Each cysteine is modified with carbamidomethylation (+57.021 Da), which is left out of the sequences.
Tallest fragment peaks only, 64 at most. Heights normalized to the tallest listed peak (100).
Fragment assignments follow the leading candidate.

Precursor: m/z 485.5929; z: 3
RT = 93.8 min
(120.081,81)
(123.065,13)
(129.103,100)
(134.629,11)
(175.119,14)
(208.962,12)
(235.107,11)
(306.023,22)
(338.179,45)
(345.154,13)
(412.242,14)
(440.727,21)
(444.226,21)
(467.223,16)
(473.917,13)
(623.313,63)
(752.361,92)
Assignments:
- y1+, 175.12
- y2+, 338.18
- y3+, 467.22
- y5+, 623.31
- y6+, 752.36
- y7++, 440.73
- b3-H2O+, 345.15
- b4-H2O+, 444.23
- internal SF, 235.11
- imm(F), 120.08
Top hit: QSFVLKEGVEYR
Assignment confidence: 99%
PTMs: none | Molecular formula: C66H103N17O20 | Matched intensity: 67% | Bond coverage: 6 of 11 | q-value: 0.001 | From protein: Rho GDP-dissociation inhibitor 1 (ARHGDIA, P52565) | Protein positions: 100-111 | Taxon: Homo sapiens | Precursor neutral mass: 1453.757 Da | Order not shown by the fragments: Q1-L5, G8-V9

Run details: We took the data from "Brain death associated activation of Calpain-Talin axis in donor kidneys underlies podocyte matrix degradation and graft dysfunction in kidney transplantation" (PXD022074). In terms of species, the sample is from Homo sapiens. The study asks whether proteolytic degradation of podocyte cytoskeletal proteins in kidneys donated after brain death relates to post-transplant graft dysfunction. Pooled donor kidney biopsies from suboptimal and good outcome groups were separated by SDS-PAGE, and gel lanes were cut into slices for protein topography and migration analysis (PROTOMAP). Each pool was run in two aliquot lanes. Sample details: run type: fraction series; material: kidney cortex biopsy, pooled; fraction: gel slice 18. enzyme=trypsin. Mass spectrometer: Q Exactive HF.